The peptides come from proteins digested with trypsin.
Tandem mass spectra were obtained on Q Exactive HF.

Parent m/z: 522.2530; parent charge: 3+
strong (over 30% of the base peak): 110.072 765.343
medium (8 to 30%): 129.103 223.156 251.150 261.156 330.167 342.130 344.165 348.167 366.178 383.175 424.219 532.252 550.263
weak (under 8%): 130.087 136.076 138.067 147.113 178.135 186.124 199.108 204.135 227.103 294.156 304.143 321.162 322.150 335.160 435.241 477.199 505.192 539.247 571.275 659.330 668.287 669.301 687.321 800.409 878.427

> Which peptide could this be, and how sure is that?
HLDPSHLPEDYGGK - confident

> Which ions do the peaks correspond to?
147.11: y1 +K
204.14: y2 +G
261.16: y3 +G
424.22: y4 +Y
539.25: y5 +D
668.29: y6 +E
765.34: y7 +P
383.18: y7^2
878.43: y8 +L
251.15: b2 +HL
366.18: b3 +D
550.26: b5 +PS
687.32: b6 +H
344.17: b6^2
800.41: b7 +L
129.10: y1-18
130.09: y1-17
186.12: y2-18
348.17: b3-18
532.25: b5-18
335.16: b6-18^2
223.16: a2
659.33: a6
199.11: int. PE-28
227.10: int. PE
304.14: int. PSH-18
322.15: int. PSH
342.13: int. PED
505.19: int. PEDY
110.07: H immonium
136.08: Y immonium

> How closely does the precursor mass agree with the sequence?
The m/z should be 522.2512 in theory, so the error is +3.4 ppm.